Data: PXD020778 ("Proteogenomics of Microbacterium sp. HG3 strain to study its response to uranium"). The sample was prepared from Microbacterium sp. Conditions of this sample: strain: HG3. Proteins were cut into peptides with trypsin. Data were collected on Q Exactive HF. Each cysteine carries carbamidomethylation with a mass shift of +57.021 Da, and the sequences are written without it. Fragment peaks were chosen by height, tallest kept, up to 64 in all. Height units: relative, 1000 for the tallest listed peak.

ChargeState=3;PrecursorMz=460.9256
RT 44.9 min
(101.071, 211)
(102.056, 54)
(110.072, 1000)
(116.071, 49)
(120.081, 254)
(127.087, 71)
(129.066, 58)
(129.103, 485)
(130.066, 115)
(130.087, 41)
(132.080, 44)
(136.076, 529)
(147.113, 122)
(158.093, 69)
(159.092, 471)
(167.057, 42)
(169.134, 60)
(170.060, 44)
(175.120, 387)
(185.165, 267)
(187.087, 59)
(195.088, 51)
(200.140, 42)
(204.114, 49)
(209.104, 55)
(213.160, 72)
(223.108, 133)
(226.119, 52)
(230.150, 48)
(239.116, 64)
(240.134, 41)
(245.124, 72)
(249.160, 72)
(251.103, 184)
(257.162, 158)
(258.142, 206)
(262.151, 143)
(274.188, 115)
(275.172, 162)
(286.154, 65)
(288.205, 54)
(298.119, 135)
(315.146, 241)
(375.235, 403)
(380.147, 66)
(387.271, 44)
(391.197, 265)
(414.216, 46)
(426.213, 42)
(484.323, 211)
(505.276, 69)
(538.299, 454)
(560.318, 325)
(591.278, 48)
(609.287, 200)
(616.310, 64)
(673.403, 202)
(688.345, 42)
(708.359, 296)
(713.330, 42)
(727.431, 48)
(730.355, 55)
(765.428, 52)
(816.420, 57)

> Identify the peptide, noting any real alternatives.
{"TKSYEVLVWQK": 0.90}

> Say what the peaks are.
[(136.076, "imm Y"), (129.103, "y1-H2O"), (159.092, "b3++"), (560.318, "y4"), (708.359, "b6"), (101.071, "imm Q"), (258.142, "y2-NH3"), (673.403, "y5"), (609.287, "b5"), (275.172, "y2"), (257.162, "y2-H2O"), (147.113, "y1"), (380.147, "SYE internal"), (102.056, "imm E"), (230.150, "b2"), (591.278, "b5-H2O"), (414.216, "VWQ internal"), (130.087, "y1-NH3")]